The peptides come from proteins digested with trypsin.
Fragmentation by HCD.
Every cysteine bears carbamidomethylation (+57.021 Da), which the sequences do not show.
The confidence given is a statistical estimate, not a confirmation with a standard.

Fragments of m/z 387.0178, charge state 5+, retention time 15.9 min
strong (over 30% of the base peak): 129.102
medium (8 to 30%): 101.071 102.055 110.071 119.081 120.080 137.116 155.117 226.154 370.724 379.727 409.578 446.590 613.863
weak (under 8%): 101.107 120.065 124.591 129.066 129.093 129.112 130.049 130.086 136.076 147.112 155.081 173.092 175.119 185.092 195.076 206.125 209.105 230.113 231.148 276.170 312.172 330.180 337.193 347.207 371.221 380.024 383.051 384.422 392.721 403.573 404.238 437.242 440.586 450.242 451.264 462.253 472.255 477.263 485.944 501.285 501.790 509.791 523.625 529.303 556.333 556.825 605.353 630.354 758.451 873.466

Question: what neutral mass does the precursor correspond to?
Evaluating 5 × (m/z − 1.00728) gives 1930.053 Da.

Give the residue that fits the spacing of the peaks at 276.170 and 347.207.
The step is 71.037; alanine (A) has residue mass 71.037 and matches it.

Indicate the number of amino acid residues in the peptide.
16 amino acid residues.

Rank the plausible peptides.
1. KFAETQPKKDTPRKEK, probability 0.99

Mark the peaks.
y1: 147.112
y6: 758.451
y6++: 379.727
y7: 873.466
y7++: 437.242
y8++: 501.285
y10++: 613.863
y10+++: 409.578
y12+++: 485.944
b2: 276.170
b3: 347.207
y1-H2O: 129.102
y1-NH3: 130.086
y6-H2O++: 370.724
y6-NH3++: 371.221
y9-H2O++: 556.333
y9-NH3++: 556.825
y10-NH3++: 605.353
b3-NH3: 330.180
b4-NH3++: 230.113
a1: 101.107
imm. Q: 101.071
imm. E: 102.055
imm. F: 120.080
imm. R: 129.112

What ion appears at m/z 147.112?
m/z 147.112 is assigned as y1, that is, the last residue (K), charge 1+.

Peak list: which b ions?
b2 and b3.

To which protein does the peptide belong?
Elongation factor 1-gamma (EEF1G, P26641), residues 220 to 235.